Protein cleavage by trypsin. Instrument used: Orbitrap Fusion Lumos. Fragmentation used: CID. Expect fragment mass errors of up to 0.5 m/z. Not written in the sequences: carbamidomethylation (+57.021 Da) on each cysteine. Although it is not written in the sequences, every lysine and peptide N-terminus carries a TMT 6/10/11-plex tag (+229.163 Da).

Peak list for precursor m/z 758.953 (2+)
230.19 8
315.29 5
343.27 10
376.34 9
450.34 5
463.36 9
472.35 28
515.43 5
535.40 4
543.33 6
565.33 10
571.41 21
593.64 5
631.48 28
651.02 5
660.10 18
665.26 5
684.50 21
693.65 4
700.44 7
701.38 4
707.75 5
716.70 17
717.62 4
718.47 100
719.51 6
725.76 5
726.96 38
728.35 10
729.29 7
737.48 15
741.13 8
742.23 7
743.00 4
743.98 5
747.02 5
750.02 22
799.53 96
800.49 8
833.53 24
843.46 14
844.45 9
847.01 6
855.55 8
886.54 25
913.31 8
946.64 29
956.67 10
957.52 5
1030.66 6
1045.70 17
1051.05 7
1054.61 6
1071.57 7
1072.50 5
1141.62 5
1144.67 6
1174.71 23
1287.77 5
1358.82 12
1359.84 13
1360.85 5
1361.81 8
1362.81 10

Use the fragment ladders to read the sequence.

With a charge of 2+, the precursor at m/z 758.953 amounts to 1515.891 Da as a neutral molecule.

y ladder (C-terminus first), start = water + proton (19.018):
y1 376.34: +357.32 = K(+229.16)
y2 463.36: +87.02 = S
y4 631.48: +168.12 = a gap that fits A + P (order open)
y5 718.47: +86.99 = S
y6 833.53: +115.06 = D
y7 946.64: +113.11 = L/I
y8 1045.70: +99.06 = V
y9 1174.71: +129.01 = E
End of the y ladder to MH+: 342.19 = L/I with the terminal +229.16

b ions in order from the N-terminus, measured from a proton (1.007):
b1 343.27: +342.26 = L/I with the terminal +229.16
b2 472.35: +129.08 = E
b3 571.41: +99.06 = V
b4 684.50: +113.09 = L/I
b5 799.53: +115.03 = D
b6 886.54: +87.01 = S
b8 1054.61: +168.07 = a gap that fits A + P (order open)
b9 1141.62: +87.01 = S
Interval from the last b ion to the full peptide (MH+ less H2O): 357.27 = K(+229.16)

That gives LEVLDS[gap 168.07]SK; these steps do not settle the rest. Leu and Ile weigh the same, so both are written L.

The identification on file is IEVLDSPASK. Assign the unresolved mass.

168.07 Da is PA, whose residues add up to 168.090.
Whole peptide: calculated 1515.891 Da, measured 1515.891.

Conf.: 0.99
Labelled peaks: {"a1": 315.29, "b1": 343.27, "y1": 376.34, "y2": 463.36, "b2": 472.35, "a3": 543.33, "b3": 571.41, "y4": 631.48, "b4": 684.50, "y5-H2O": 700.44, "y5": 718.47, "y5 isotope": 719.51, "parent-H2O^2+": 750.02, "b5": 799.53, "b5 isotope": 800.49, "y6": 833.53, "b6": 886.54, "y7": 946.64, "y8": 1045.70, "b8": 1054.61, "b9": 1141.62, "y9": 1174.71}